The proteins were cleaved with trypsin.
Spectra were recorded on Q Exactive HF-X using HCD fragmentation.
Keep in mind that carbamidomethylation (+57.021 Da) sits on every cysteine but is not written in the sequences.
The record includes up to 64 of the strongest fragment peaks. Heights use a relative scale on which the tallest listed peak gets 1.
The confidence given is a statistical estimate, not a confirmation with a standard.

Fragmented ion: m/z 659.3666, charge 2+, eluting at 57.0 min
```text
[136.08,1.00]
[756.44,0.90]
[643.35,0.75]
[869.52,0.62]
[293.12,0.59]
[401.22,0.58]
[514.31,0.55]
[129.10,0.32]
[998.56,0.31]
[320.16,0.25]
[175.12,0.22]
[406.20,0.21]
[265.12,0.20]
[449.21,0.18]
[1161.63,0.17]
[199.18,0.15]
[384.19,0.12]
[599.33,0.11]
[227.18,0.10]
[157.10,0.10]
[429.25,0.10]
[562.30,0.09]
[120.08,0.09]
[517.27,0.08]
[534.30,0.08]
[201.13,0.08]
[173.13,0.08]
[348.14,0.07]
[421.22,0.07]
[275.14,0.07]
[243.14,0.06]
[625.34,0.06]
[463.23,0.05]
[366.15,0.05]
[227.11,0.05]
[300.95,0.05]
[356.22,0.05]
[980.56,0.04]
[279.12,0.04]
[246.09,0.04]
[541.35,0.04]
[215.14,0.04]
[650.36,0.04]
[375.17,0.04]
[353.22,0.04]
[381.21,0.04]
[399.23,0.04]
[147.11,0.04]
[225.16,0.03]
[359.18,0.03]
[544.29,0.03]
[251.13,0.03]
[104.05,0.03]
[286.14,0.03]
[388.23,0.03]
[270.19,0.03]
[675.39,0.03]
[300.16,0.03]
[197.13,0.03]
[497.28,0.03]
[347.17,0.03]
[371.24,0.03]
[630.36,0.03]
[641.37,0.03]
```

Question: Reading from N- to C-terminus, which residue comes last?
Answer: Arginine [R].

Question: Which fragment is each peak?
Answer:
y(1) +R 175.12
y(3) +PE 401.22
y(4) +L 514.31
y(5) +E 643.35
y(6) +L 756.44
y(7) +L 869.52
y(8) +E 998.56
y(9) +Y 1161.63
b(2) +GV 157.10
b(3) +Y 320.16
b(4) +E 449.21
b(5) +L 562.30
b(6) +L 675.39
y(3)-NH3 384.19
y(4)-NH3 497.28
y(5)-H2O 625.34
y(8)-H2O 980.56
b(5)-H2O 544.29
a(2) 129.10
a(4) 421.22
a(5) 534.30
precursor-H2O 2+ 650.36
int. LL-CO 199.18
int. EL-CO 215.14
int. PE 227.11
int. LL 227.18
int. EL 243.14
int. YE-CO 265.12
int. YE 293.12
int. ELL 356.22
int. YEL 406.20
Y immonium 136.08

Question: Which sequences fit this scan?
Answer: GVYELLELPER (0.99)

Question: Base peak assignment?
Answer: At m/z 136.08: Y immonium, corresponding to the immonium ion of tyrosine.